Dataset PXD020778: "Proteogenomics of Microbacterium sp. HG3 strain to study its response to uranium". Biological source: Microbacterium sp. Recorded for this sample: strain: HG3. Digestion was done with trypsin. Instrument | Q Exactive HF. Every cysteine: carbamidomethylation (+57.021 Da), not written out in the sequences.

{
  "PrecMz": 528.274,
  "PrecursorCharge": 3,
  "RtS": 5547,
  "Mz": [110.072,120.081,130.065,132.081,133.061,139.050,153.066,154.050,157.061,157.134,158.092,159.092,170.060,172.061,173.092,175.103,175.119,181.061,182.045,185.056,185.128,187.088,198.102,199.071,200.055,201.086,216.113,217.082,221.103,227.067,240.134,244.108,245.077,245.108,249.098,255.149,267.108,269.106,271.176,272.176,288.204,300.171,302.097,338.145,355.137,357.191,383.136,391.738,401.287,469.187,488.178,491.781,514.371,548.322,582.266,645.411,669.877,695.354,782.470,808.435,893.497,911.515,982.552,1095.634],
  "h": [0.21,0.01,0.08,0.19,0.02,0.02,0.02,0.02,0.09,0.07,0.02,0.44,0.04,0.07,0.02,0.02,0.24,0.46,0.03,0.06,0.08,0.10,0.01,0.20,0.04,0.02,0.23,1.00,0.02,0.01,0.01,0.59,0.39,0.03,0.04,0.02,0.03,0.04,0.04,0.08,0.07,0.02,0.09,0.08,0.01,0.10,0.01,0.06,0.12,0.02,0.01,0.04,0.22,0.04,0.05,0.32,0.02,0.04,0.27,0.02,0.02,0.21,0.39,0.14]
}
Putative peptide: DEGWLAEHMLLIR (confidence 0.99)
PTMs: none; Elemental formula: C71H111N19O20S; Matched intensity: 78%; Backbone bonds with an ion: 11 of 12
Marked peaks: 175.119 = y_1; 288.204 = y_2; 401.287 = y_3; 514.371 = y_4; 645.411 = y_5; 782.470 = y_6; 391.738 = y_6^2; 911.515 = y_7; 982.552 = y_8; 491.781 = y_8^2; 1095.634 = y_9; 548.322 = y_9^2; 669.877 = y_11^2; 245.077 = b_2; 302.097 = b_3; 488.178 = b_4; 158.092 = y_1-17; 271.176 = y_2-17; 893.497 = y_7-18; 227.067 = b_2-18; 217.082 = a_2; 157.134 = int. LA-28; 173.092 = int. AE-28; 185.128 = int. LA; 201.086 = int. AE; 216.113 = int. GW-28; 244.108 = int. GW; 249.098 = int. EH-18; 267.108 = int. EH; 269.106 = int. HM; 272.176 = int. WL-28; 300.171 = int. WL; 338.145 = int. AEH; 357.191 = int. GWL; 469.187 = int. AEHM; 110.072 = imm H; 159.092 = imm W